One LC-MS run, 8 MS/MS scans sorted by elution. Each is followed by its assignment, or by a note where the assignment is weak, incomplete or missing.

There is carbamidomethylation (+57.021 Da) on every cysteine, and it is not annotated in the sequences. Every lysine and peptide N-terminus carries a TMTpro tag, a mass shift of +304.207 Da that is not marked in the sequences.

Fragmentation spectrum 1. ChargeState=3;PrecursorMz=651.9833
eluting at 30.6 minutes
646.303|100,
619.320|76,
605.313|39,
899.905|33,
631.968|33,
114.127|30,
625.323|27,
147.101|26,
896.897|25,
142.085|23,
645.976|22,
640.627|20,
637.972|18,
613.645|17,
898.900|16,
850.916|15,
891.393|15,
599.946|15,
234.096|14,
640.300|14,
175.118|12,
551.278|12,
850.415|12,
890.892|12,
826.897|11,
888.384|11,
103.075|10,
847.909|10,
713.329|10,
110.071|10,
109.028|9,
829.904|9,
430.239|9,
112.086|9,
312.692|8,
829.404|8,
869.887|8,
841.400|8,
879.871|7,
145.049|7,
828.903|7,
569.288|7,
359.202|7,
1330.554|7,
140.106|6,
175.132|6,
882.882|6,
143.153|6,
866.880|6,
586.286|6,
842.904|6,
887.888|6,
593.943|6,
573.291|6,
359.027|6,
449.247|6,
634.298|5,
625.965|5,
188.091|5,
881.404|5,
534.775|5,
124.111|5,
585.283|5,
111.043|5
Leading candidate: YRPSMEGY(+79.97)RAPSR
Probability: 0.90
Lower-ranked matches: none
Monoisotopic mass: 1952.9253 Da
Precursor error: +1.4 ppm
Matched intensity: 29%
Fragment annotation: 112.086 [immonium R-NH3], 175.118 [y1], 312.692 [b2(2+)], 359.202 [y3], 430.239 [y4], 534.775 [b6(2+)], 619.320 [prec-H3PO4(3+)], 645.976 [prec-H2O(3+)], 646.303 [prec-NH3(3+)], 881.404 [b12-H2O(2+)], 1330.554 [y11]

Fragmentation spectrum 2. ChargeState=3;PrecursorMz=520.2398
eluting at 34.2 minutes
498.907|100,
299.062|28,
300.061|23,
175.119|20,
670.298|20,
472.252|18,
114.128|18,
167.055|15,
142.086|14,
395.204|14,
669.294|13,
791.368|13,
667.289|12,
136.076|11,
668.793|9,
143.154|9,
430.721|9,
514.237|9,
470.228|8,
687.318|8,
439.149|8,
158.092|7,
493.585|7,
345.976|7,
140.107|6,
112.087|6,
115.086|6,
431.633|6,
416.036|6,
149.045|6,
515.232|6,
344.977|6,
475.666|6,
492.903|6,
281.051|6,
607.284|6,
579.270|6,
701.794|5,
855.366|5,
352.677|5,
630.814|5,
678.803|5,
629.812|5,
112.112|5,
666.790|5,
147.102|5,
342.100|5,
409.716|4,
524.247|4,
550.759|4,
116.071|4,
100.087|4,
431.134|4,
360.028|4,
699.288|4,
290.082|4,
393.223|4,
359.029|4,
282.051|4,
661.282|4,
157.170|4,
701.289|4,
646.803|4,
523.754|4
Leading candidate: Y(+79.97)RPSM(+15.99)EGYR
Probability: 0.90
Lower-ranked matches: none
Monoisotopic mass: 1557.6972 Da
Precursor error: +0.3 ppm
Matched intensity: 35%
Fragment annotation: 112.087 [immonium R-NH3], 136.076 [immonium Y], 158.092 [y1-NH3], 175.119 [y1], 352.677 [b2(2+)], 395.204 [y3], 498.907 [prec-CH4SO(3+)], 514.237 [prec-H2O(3+)], 524.247 [y4], 607.284 [y5-CH4SO], 687.318 [b2-NH3], 791.368 [y7-CH4SO], 855.366 [y7]

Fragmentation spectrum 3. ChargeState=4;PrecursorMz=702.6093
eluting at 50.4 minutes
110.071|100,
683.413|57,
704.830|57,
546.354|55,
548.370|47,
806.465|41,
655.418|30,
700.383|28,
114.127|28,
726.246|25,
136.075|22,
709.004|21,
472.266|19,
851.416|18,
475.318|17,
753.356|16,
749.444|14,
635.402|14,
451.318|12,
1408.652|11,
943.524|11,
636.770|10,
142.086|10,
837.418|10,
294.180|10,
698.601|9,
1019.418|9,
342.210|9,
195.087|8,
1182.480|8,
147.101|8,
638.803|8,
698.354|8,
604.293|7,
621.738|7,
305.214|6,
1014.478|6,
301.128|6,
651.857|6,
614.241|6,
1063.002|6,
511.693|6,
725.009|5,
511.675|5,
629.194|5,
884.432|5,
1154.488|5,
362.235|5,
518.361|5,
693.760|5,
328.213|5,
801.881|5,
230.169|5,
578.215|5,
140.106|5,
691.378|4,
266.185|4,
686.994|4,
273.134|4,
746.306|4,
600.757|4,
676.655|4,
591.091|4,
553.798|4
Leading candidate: GLAHPPSY(+79.97)SNPPVYHGNSPK
Probability: 0.99
Lower-ranked matches: none
Monoisotopic mass: 2806.4089 Da
Precursor error: -0.3 ppm
Matched intensity: 83%
Fragment annotation: 110.071 [immonium H], 136.075 [immonium Y], 195.087 [internal HG], 273.134 [internal YH-CO], 294.180 [internal PPV], 301.128 [internal YH], 305.214 [whole tag], 342.210 [b4(2+)], 362.235 [b1], 451.318 [y1], 472.266 [y6(2+)], 475.318 [b2], 518.361 [a3], 546.354 [b3], 548.370 [y2], 553.798 [y7(2+)], 604.293 [b8(2+)], 629.194 [internal PSY(+79.97)SN], 635.402 [y3], 638.803 [b9-H2O(2+)], 651.857 [y9(2+)], 655.418 [a4], 676.655 [y15(3+)], 683.413 [b4], 686.994 [b16(3+)], 691.378 [y10-H2O(2+)], 698.354 [prec-NH3(4+)], 698.601 [prec-NH3(4+) M+1], 700.383 [y10(2+)], 704.830 [b10(2+)], 709.004 [y16(3+)], 725.009 [b17(3+)], 726.246 [internal PPSY(+79.97)SN], 749.444 [y4], 753.356 [b11(2+)], 801.881 [b12(2+)], 806.465 [y5], 851.416 [b13(2+)], 943.524 [y6], 1014.478 [y15(2+)], 1063.002 [y16(2+)], 1408.652 [b10]

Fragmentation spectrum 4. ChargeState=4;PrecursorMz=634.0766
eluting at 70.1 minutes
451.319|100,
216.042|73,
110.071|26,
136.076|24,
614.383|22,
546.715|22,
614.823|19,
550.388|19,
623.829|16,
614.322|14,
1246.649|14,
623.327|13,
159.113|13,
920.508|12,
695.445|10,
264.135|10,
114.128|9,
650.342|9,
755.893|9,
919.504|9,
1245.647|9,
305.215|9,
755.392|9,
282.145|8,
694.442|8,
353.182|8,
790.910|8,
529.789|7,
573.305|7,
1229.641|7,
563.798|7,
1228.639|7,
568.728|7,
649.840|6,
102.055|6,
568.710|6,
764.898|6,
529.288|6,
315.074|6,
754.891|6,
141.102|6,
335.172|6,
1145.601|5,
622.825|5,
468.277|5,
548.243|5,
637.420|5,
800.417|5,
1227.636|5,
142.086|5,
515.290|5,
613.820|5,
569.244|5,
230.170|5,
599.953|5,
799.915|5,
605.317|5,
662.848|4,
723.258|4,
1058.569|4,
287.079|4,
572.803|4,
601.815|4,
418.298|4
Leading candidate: LSLEGDHSTPPSAY(+79.97)GSVK
Probability: 0.55
Lower-ranked matches: LSLEGDHST(+79.97)PPSAYGSVK - 0.20; LSLEGDHS(+79.97)TPPSAYGSVK - 0.05
Fragment annotation (best match): 102.055 [immonium E], 110.071 [immonium H], 136.076 [immonium Y], 216.042 [immonium Y(ph)], 264.135 [internal PPS-H2O], 282.145 [internal PPS], 305.215 [whole tag], 353.182 [internal PPSA], 418.298 [b1], 451.319 [y1], 550.388 [y2], 613.820 [b9-H2O(2+)], 622.825 [b9(2+)], 637.420 [y3], 694.442 [y4], 919.504 [b6]

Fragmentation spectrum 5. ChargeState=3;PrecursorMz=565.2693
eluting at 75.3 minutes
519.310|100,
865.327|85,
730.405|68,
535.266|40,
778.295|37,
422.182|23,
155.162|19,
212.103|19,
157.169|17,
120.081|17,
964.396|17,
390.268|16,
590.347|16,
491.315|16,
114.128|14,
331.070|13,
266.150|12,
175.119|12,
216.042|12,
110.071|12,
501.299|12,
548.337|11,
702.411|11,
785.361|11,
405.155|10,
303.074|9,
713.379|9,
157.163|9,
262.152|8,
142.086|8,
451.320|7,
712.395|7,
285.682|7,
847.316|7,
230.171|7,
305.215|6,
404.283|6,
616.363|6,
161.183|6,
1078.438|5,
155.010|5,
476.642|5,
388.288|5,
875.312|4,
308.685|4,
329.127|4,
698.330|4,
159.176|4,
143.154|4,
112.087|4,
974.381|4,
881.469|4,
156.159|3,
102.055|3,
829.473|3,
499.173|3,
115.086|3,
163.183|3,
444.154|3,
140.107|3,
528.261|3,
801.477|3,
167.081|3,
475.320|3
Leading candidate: SDY(+79.97)DRGRTPSR
Probability: 0.80
Lower-ranked matches: none
Fragment annotation: 112.087 [immonium R-NH3], 175.119 [y1], 216.042 [immonium Y(ph)], 262.152 [y2], 305.215 [whole tag], 308.685 [y5(2+)], 616.363 [y5], 829.473 [y7], 847.316 [b4-H2O], 865.327 [b4], 1078.438 [b6]

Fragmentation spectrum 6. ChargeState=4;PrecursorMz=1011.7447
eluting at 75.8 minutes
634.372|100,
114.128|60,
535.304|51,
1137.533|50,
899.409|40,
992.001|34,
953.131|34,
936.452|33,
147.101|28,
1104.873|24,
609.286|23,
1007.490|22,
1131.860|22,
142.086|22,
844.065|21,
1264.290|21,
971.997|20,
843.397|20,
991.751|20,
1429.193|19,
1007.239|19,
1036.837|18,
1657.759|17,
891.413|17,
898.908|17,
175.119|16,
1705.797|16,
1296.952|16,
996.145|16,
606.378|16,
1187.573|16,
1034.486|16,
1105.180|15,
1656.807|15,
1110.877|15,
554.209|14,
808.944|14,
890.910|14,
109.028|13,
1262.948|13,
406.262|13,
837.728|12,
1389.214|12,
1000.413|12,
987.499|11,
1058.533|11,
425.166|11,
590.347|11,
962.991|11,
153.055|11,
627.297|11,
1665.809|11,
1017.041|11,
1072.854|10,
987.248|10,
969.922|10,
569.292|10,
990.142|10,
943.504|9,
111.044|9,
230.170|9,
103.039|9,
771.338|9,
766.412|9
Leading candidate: TEVPPDDEPAY(+79.97)CPRPLYQYKPYQSSQAR
Probability: 0.85
Lower-ranked matches: TEVPPDDEPAYCPRPLY(+79.97)QYKPYQSSQAR - 0.05
Monoisotopic mass: 4042.9422 Da
Precursor error: +1.9 ppm
Matched intensity: 45%
Fragment annotation (best match): 175.119 [y1], 406.262 [b1], 425.166 [internal PPDD], 535.304 [b2], 554.209 [internal PPDDE], 606.378 [a3], 634.372 [b3], 766.412 [y10(2+)], 936.452 [y8], 943.504 [b6], 953.131 [y20(3+)], 987.248 [prec-H3PO4(4+)], 987.499 [prec-H3PO4(4+) M+1], 996.145 [y21(3+)], 1007.239 [prec-H2O(4+)], 1007.490 [prec-NH3(4+)], 1017.041 [y14(2+)], 1034.486 [y22(3+)], 1036.837 [b20(3+)], 1058.533 [b7], 1105.180 [y24(3+)], 1137.533 [y25(3+)], 1187.573 [b8], 1429.193 [y20(2+)], 1705.797 [y25(2+)]

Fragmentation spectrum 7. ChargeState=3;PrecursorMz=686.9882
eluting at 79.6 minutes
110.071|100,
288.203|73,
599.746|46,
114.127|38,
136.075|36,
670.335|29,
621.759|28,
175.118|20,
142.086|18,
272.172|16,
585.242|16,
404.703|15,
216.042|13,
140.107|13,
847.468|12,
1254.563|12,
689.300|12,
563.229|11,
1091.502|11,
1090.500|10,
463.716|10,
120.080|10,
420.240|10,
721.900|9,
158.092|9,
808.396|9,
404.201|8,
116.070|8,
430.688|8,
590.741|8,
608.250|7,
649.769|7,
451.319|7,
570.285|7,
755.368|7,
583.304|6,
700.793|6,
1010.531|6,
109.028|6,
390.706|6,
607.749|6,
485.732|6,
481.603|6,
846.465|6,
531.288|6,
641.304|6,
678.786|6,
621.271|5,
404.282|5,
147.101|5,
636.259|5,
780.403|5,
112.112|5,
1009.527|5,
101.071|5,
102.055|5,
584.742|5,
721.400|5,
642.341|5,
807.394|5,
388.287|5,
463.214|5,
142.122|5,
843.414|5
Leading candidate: DYSHY(+79.97)YTTIQDLR
Probability: 0.50
Lower-ranked matches: DYSHYY(+79.97)TTIQDLR - 0.45
Fragment annotation (best match): 101.071 [immonium Q], 110.071 [immonium H], 136.075 [immonium Y], 158.092 [y1-NH3], 175.118 [y1], 216.042 [immonium Y(ph)], 288.203 [y2], 404.201 [b4(2+)], 420.240 [b1], 531.288 [y4], 583.304 [b2], 642.341 [a3], 670.335 [b3], 807.394 [b4], 846.465 [y7], 1009.527 [y8], 1010.531 [y8 M+1]

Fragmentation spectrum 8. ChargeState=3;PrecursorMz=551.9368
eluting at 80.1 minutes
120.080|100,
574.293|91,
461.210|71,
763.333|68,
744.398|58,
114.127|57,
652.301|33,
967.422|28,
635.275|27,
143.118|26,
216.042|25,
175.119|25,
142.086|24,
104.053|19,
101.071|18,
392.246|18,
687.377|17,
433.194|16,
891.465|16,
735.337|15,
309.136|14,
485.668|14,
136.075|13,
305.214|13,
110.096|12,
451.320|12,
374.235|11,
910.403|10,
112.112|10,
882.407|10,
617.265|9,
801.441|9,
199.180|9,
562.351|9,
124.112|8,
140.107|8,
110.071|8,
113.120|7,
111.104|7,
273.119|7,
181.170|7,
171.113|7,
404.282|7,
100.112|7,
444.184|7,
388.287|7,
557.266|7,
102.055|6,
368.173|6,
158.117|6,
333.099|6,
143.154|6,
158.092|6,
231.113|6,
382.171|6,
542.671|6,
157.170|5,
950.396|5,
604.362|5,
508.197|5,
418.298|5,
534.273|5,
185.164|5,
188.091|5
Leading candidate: SY(+79.97)QFGIIGNDR
Probability: 0.99
Lower-ranked matches: none
Monoisotopic mass: 1652.7884 Da
Precursor error: +0.1 ppm
Matched intensity: 64%
Fragment annotation: 101.071 [immonium Q], 120.080 [immonium F], 136.075 [immonium Y], 143.118 [internal GI-CO], 158.092 [y1-NH3], 171.113 [internal GI], 175.119 [y1], 216.042 [immonium Y(ph)], 273.119 [y2-NH3], 305.214 [whole tag], 392.246 [b1], 444.184 [y4-NH3], 461.210 [y4], 557.266 [y5-NH3], 574.293 [y5], 617.265 [b2-H2O], 635.275 [b2], 687.377 [y6], 735.337 [a3], 744.398 [y7], 763.333 [b3], 882.407 [a4], 891.465 [y8], 910.403 [b4], 950.396 [b5-NH3], 967.422 [b5]

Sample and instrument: The specimen is from Homo sapiens. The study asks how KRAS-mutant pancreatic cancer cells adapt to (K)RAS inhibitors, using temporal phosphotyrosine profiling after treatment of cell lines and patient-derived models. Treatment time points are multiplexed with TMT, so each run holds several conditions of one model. The sample: strain: Panc 04.03; material: pancreatic cancer cells. Enzyme: trypsin. Which instrument and fragmentation? Orbitrap Exploris 480 and HCD.